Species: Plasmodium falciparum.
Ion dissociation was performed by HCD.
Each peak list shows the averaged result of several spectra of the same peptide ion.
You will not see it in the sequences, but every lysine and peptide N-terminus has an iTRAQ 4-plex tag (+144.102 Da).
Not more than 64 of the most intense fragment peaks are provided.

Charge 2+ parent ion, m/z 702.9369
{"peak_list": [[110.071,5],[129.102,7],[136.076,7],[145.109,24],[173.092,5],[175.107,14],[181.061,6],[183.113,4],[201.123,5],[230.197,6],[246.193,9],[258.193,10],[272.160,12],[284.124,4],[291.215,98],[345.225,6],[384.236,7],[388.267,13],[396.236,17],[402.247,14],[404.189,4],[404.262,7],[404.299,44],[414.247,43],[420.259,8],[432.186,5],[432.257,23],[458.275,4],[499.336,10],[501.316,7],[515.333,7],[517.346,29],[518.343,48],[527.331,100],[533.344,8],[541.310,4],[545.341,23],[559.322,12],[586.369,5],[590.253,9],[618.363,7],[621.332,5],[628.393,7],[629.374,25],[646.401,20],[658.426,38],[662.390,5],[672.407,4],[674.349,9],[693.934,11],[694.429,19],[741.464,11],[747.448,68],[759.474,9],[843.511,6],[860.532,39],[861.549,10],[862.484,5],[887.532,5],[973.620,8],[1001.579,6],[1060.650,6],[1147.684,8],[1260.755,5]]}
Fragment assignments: 291.215: y1, 404.299: y2, 518.343: y3, 646.401: y4, 747.448: y5, 860.532: y6, 973.620: y7, 1060.650: y8, 1147.684: y9, 258.193: b1, 345.225: b2, 432.257: b3, 545.341: b4, 658.426: b5, 759.474: b6, 887.532: b7, 1001.579: b8, 501.316: y3-NH3, 628.393: y4-H2O, 629.374: y4-NH3, 843.511: y6-NH3, 414.247: b3-H2O, 527.331: b4-H2O, 741.464: b6-H2O, 230.197: a1, 404.262: a3, 517.346: a4, 693.934: parent-H2O^2, 694.429: parent-NH3^2, 183.113: int(SL-H2O), 201.123: int(SL), 145.109: whole tag, 861.549: y6 isotope
Best hit: LSSLITQNIK (99%)
Modifications: only the fixed ones | Formula: C57[13C]6H113N15[15N]2O18 | Monoisotopic mass: 1403.8591 Da | Bonds covered: 9 of 9